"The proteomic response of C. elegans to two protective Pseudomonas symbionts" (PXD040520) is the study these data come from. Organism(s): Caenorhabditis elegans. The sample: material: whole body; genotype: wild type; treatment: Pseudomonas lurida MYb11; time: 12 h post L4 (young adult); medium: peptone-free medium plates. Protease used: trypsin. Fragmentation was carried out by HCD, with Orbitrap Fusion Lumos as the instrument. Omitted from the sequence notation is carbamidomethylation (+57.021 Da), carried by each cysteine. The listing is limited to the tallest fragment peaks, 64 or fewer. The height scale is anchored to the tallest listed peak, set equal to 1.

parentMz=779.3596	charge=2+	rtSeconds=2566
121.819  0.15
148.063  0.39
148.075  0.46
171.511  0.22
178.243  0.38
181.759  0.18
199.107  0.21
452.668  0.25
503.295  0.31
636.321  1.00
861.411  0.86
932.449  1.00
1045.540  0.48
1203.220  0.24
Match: GNDPELAGDADKAER (90%)
PTMs: none | Molecular formula: C62H100N20O27 | Calculated monoisotopic mass: 1556.7067 Da | Intensity explained: 59% | From protein: Eukaryotic translation initiation factor 3 subunit B (eif-3.B, Q9XWI6) | Protein positions: 188-202 | Taxon: Caenorhabditis elegans | Precursor neutral mass: 1556.705 Da | Residues the ladder does not order: G1-D3, P4-E5, G8-D11, K12-R15
Fragment assignments:
503.295 y(4)
636.321 y(12)^2
861.411 y(8)
932.449 y(9)
1045.540 y(10)